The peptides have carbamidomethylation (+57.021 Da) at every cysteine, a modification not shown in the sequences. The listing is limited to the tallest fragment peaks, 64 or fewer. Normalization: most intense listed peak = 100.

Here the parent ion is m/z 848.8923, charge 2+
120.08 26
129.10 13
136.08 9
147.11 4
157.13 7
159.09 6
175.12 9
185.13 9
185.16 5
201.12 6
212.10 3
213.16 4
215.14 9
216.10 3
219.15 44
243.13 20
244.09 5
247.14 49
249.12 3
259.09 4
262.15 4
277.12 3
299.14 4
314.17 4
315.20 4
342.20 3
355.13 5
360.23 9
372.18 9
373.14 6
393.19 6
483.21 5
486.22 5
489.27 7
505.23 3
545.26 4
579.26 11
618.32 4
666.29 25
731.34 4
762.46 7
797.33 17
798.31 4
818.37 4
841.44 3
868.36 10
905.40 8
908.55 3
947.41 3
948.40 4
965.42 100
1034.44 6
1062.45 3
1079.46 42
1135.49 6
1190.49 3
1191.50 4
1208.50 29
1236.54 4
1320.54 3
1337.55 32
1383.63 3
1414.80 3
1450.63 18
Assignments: 965.42 y9 | 247.14 b2 | 219.15 a2 | 1079.46 y10 | 1337.55 y12 | 1208.50 y11 | 120.08 immonium F | 666.29 y6 | 243.13 int. IE | 1450.63 y13 | 797.33 y7 | 579.26 y5 | 868.36 y8 | 215.14 int. IE-CO | 372.18 int. IEE | 175.12 y1 | 360.23 b3 | 489.27 b4 | 393.19 y3 | 373.14 int. EEN | 185.16 int. VI-CO | 355.13 int. EEN-H2O | 483.21 y9^2 | 244.09 int. EN | 486.22 int. IEEN | 259.09 int. EE | 213.16 int. VI | 948.40 y9-NH3 | 618.32 b5 | 1191.50 y11-H2O M+1 | 262.15 y2 | 1190.49 y11-H2O | 212.10 int. NP | 216.10 int. EN-CO | 342.20 int. VIE | 947.41 y9-H2O
Match: FVIEENPAMSGEMSR [very high, 99%]
Theoretical neutral mass: 1695.7596 Da | Explained intensity: 79% | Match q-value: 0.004 | Precursor neutral mass: 1695.770 Da

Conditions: The proteins had been digested by trypsin. Instrument used: Q Exactive.